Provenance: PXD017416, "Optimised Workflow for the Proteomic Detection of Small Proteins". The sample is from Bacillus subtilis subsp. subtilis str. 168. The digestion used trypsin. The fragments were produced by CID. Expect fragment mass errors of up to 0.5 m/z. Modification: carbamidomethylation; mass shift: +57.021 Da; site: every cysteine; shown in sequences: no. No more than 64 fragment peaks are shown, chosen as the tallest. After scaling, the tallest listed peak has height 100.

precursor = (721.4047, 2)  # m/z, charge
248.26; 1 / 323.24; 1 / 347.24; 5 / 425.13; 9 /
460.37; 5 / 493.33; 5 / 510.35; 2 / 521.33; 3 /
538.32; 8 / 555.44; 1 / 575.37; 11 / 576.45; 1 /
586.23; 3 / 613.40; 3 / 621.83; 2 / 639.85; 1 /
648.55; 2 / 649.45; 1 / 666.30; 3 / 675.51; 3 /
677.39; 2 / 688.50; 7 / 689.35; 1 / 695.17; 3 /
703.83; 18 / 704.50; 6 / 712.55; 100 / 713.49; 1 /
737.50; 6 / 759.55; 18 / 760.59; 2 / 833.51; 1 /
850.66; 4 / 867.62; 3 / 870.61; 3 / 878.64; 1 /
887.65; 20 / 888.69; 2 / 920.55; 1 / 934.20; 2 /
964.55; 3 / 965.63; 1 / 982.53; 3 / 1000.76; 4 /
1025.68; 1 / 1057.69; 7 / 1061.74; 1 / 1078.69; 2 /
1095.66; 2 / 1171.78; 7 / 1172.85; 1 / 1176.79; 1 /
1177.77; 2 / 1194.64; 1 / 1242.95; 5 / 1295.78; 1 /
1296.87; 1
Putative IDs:
  QAANGLQALDIVTK - 0.99
Calculated monoisotopic mass: 1440.7936 Da | Matched intensity: 75% | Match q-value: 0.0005 | From protein: Sporulation initiation phosphotransferase F (spo0F, P06628) | Taxon: Bacillus subtilis | Measured neutral mass: 1440.795 Da | Peptide ends: one end was not made by the enzyme | Residues the ladder does not order: Q1-A3, T13-K14
What each peak is: y2+ 248.26, y3+ 347.24, b5-NH3+ 425.13, y4+ 460.37, b6-NH3+ 538.32, y5+ 575.37, y5+ iso1 576.45, b7-NH3+ 666.30, y6+ 688.50, y6+ iso1 689.35, precursor-H2O++ 712.55, b8-NH3+ 737.50, y7+ 759.55, y7+ iso1 760.59, b9-NH3+ 850.66, b9+ 867.62, y8-NH3+ 870.61, y8+ 887.65, y8+ iso1 888.69, b10-H2O+ 964.55, b10+ 982.53, y9+ 1000.76, y10+ 1057.69, b11-NH3+ 1078.69, b11+ 1095.66, y11+ 1171.78, y11+ iso1 1172.85